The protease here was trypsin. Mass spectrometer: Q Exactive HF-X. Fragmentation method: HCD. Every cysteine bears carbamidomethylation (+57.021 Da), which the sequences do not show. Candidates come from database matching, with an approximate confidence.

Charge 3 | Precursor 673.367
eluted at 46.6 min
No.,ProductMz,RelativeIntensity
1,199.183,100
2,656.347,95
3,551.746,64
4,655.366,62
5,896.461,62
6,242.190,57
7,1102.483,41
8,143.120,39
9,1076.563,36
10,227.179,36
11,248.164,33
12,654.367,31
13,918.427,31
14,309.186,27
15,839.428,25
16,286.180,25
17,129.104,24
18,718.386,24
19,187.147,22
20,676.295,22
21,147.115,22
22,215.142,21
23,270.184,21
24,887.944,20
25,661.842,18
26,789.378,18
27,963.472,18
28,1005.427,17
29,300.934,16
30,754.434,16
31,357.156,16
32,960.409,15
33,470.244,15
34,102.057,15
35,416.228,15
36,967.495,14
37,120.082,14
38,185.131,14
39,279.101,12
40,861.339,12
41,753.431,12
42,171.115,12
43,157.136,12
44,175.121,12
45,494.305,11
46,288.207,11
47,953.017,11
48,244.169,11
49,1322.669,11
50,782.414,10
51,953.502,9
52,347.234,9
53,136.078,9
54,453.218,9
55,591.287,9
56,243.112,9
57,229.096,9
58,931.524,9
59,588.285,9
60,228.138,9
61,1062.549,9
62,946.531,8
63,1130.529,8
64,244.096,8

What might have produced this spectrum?
LLNNQINQLKDDDFVTK
Confidence: 0.99

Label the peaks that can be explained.
- 120.082: immonium F
- 129.104: y1-H2O
- 147.115: y1
- 199.183: a2
- 227.179: b2
- 248.164: y2
- 347.234: y3
- 357.156: int NNQ
- 470.244: int LNNQ
- 494.305: y4
- 661.842: y11(2+)
- 718.386: y12(2+)
- 782.414: y13(2+)
- 887.944: y15-NH3(2+)
- 896.461: y15(2+)
- 967.495: y8
- 1322.669: y11

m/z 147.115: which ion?
Identity of m/z 147.115: y1 - the last residue (K), charge 1+.